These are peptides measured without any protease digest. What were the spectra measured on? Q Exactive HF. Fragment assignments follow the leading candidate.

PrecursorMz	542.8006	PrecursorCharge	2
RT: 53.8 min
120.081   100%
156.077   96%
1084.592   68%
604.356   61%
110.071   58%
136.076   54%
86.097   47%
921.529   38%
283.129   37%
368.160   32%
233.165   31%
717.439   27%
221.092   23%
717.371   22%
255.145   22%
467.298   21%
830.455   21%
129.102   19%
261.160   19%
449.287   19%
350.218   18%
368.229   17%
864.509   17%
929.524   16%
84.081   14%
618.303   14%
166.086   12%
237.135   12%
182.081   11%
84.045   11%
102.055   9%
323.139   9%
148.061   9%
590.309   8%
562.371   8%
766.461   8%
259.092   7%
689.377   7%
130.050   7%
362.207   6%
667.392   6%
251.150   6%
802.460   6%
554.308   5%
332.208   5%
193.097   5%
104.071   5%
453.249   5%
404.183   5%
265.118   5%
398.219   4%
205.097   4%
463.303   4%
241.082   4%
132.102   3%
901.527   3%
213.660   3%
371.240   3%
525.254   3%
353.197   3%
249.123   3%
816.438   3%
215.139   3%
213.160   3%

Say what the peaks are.
86.097 (imm L/I) | 110.071 (imm H) | 120.081 (imm F) | 136.076 (imm Y) | 156.077 (y1) | 193.097 (a2) | 205.097 (internal-GF) | 213.160 (internal-VI) | 221.092 (b2) | 233.165 (internal-FL-28) | 237.135 (y2-18) | 251.150 (internal-LH) | 255.145 (y2) | 261.160 (internal-FL) | 350.218 (y3-18) | 368.160 (b3) | 368.229 (y3) | 398.219 (internal-FLH) | 449.287 (y4-18) | 463.303 (internal-LHVI) | 467.298 (y4) | 590.309 (a5) | 604.356 (y5) | 618.303 (b5) | 689.377 (a6) | 717.371 (b6) | 717.439 (y6) | 802.460 (a7) | 830.455 (b7) | 864.509 (y7) | 901.527 (a8) | 921.529 (y8) | 929.524 (b8) | 1084.592 (p)

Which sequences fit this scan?
YGFLHVIVH, probability 99%

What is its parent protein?
Active breakpoint cluster region-related protein (ABR, Q12979, Homo sapiens), residues 503 to 511.

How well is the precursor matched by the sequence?
The calculated m/z equals 542.8006; accordingly, the error equals +0.1 ppm.

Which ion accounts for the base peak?
m/z 120.081: imm F, the immonium ion of phenylalanine.

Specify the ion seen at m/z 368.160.
Assignment for m/z 368.160: b3, i.e. the first 3 residues (YGF), charge 1+.